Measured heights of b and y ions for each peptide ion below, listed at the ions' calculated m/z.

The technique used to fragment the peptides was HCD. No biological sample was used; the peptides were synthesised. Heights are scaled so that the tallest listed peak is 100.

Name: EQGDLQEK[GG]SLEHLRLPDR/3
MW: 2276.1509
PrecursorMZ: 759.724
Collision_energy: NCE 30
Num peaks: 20
175.119 37 y1
258.108 14 b2
315.130 1 b3
328.696 2 y5^2
385.238 4 y6^2
387.199 7 y3
453.767 17 y7^2
500.283 4 y4
518.288 10 y8^2
543.241 3 b5
574.830 13 y9^2
618.346 45 y10^2
739.415 46 y11^2
803.937 78 y12^2
867.966 65 y13^2
906.527 2 y7
924.508 45 y14^2
982.021 18 y15^2
1010.532 100 y16^2
1052.027 3 b17^2

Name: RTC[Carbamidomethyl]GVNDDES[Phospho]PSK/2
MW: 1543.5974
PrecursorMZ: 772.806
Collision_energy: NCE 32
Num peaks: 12
147.113 21 y1
234.145 14 y2
258.156 4 b2
331.198 98 y3
498.196 10 y4
574.277 18 b5
627.239 14 y5
688.320 7 b6
742.266 8 y6
803.346 59 b7
918.373 100 b8
1047.416 39 b9

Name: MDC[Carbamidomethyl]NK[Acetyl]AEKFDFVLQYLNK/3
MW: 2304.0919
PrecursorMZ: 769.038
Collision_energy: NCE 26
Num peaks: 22
147.113 12 y1
247.075 16 b2
261.156 25 y2
333.184 8 y5^2
374.240 23 y3
389.727 8 y6^2
537.303 43 y4
641.266 51 b10^2
665.362 49 y5
714.800 28 b11^2
772.411 25 y12^2
778.446 100 y6
807.930 24 y13^2
877.514 38 y7
891.333 9 b7
892.983 12 y14^2
950.004 31 y15^2
1024.583 35 y8
1030.020 60 y16^2
1087.533 98 y17^2
1139.609 10 y9
1428.592 11 b11

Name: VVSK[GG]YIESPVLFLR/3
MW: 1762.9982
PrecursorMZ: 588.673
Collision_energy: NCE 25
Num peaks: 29
175.119 4 y1
199.144 46 b2
286.176 5 b3
288.203 10 y2
372.742 86 y6^2
402.734 2 b6^2
416.258 29 y7^2
435.271 33 y3
467.256 6 b7^2
510.772 5 b8^2
528.314 5 b4
548.355 54 y4
559.298 7 b9^2
608.832 4 b10^2
618.853 2 y10^2
647.424 25 y5
691.377 12 b5
739.922 9 y11^2
744.477 98 y6
783.438 100 y12^2
804.461 13 b6
831.509 50 y7
832.972 10 y13^2
933.504 18 b7
960.551 40 y8
1020.536 25 b8
1073.635 11 y9
1216.657 3 b10
1236.699 18 y10

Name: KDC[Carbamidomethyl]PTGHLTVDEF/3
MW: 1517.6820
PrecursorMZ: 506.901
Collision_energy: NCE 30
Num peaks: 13
166.086 100 y1
244.129 5 b2
398.674 17 b7^2
404.160 5 b3
455.216 13 b8^2
505.740 29 b9^2
555.274 10 b10^2
612.788 72 b11^2
659.282 4 b6
677.309 26 b12^2
796.341 8 b7
909.425 5 b8
1010.472 2 b9